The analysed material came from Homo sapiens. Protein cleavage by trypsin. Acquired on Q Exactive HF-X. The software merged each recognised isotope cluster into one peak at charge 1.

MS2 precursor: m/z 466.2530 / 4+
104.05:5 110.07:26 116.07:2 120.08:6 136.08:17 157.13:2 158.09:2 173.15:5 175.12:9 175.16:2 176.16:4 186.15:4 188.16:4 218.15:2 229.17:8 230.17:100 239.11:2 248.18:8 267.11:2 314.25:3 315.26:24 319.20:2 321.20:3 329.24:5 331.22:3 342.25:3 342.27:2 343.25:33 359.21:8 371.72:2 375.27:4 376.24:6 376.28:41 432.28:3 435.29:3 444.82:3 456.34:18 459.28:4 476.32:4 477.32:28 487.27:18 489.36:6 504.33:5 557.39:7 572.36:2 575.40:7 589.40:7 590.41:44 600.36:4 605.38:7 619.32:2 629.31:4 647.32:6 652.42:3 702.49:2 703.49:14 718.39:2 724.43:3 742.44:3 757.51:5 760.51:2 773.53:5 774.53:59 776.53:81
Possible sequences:
* [+229.1629]-EQIMM[+15.9949]LEHTQK[+229.1629] | toss-up
* [+229.1629]-EQIM[+15.9949]MLEHTQK[+229.1629] | toss-up
These differ only in where the modification sits.
Protein: Guanylate-binding protein 6 (GBP6, Q6ZN66)
Protein positions: 544-554
Measured neutral mass: 1860.983 Da
Peaks accounted for (best match):
376.28: y1+
504.33: y2+
605.38: y3+
742.44: y4+
371.72: y4++
359.21: b1+
487.27: b2+
600.36: b3+
629.31: b8++
724.43: y4-H2O+
331.22: a1+
459.28: a2+
572.36: a3+
104.05: imm(M)
110.07: imm(H)
230.17: cleaved tag